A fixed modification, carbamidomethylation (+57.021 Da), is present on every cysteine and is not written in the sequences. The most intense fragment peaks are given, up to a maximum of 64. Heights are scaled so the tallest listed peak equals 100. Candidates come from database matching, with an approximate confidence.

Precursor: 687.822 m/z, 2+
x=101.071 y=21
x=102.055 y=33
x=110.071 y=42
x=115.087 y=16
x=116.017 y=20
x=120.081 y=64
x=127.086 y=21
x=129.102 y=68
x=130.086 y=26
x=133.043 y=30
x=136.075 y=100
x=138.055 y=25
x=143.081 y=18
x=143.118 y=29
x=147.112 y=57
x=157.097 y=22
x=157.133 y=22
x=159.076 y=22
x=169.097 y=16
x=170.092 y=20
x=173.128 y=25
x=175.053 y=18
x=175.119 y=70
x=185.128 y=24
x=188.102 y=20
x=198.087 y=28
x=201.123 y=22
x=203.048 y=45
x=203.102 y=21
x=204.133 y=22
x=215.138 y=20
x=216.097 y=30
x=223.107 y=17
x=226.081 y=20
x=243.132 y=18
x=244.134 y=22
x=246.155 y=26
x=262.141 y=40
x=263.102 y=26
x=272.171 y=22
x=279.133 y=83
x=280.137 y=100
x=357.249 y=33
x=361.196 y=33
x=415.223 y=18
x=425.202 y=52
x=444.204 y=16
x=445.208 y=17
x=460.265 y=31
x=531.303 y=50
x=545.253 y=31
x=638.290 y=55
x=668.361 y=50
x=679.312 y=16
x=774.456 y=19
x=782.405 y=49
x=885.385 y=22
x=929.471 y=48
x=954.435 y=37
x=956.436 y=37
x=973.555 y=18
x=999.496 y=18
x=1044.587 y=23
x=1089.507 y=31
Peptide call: VGECFNHAVWR
Posterior probability: 99%
Next best: nothing close
Modified residues: only the fixed ones
Chemical formula: C61H87N19O16S
Calculated monoisotopic mass: 1373.6299 Da
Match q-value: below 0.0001
From protein: Phosphatidylinositol-3-phosphatase SAC1 (Sacm1l, Q9EP69)
Location: 81-91
Protein's organism: Mus musculus
Ions assigned:
mz,ion
102.055,imm. E
110.071,imm. H
120.081,imm. F
129.102,a2
133.043,imm. C(cam)
157.097,b2
175.119,y1
361.196,y2
460.265,y3
531.303,y4
545.253,y8++
638.290,y10++
668.361,y5
679.312,prec-NH3++
782.405,y6
929.471,y7
1089.507,y8

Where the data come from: Sample species: Mus musculus. Conditions of this sample: genotype: wild type. Proteins were proteolysed with trypsin. Fragmentation by HCD; spectra measured on Q Exactive Plus.